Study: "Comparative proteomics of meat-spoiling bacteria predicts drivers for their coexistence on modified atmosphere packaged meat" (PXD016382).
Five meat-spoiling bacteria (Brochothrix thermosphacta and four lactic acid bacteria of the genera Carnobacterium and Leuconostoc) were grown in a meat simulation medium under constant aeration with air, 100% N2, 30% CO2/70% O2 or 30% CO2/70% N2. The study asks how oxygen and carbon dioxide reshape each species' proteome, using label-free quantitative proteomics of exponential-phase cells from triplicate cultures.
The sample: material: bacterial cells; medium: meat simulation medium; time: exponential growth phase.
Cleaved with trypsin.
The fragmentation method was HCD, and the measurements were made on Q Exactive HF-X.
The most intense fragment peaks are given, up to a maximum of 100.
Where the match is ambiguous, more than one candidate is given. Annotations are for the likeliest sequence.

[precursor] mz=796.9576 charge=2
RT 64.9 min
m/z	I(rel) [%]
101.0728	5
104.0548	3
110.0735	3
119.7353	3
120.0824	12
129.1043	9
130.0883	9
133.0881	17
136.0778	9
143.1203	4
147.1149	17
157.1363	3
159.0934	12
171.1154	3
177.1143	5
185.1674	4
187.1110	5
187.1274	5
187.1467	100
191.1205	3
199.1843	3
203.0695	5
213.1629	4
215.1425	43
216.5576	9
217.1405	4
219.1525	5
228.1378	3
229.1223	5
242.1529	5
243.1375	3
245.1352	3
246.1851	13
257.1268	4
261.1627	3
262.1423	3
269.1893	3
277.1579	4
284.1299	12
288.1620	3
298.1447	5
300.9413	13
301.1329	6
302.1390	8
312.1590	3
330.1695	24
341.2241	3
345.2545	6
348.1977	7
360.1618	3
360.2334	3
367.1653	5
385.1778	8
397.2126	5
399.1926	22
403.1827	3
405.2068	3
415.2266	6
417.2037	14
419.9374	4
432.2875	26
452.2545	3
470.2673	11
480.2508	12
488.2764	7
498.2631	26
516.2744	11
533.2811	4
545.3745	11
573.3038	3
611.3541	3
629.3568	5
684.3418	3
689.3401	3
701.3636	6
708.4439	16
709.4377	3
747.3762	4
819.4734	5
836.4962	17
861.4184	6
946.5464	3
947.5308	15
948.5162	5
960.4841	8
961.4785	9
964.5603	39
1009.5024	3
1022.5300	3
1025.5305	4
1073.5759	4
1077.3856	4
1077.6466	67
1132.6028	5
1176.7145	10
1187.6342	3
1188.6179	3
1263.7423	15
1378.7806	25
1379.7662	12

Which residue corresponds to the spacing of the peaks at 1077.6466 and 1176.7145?
The peaks are 99.0679 apart, matching valine (V) with residue mass 99.0684.

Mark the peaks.
101.0728 imm Q, 129.1043 y(1)-H2O, 130.0883 y(1)-NH3, 136.0778 imm Y, 147.1149 y(1), 185.1674 int VI-CO, 187.1110 int SV, 187.1467 a(2), 203.0695 int DS, 213.1629 int VI, 215.1425 b(2), 229.1223 int LD, 242.1529 int IQ, 246.1851 y(2), 257.1268 int QQ, 277.1579 int YL, 284.1299 int DSV-H2O, 302.1390 int DSV, 312.1590 b(3)-H2O, 330.1695 b(3), 341.2241 int VIQ, 345.2545 y(3), 399.1926 b(4)-H2O, 415.2266 int LDSV, 417.2037 b(4), 432.2875 y(4), 488.2764 a(5), 498.2631 b(5)-H2O, 516.2744 b(5), 533.2811 int IQQY, 545.3745 y(5), 611.3541 b(6)-H2O, 629.3568 b(6), 708.4439 y(6), 819.4734 y(7)-NH3, 836.4962 y(7), 946.5464 y(8)-H2O, 947.5308 y(8)-NH3, 964.5603 y(8), 1077.6466 y(9), 1176.7145 y(10), 1263.7423 y(11), 1378.7806 y(12)

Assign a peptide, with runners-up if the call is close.
TLDSVIQQYLSVVK, firm, 99%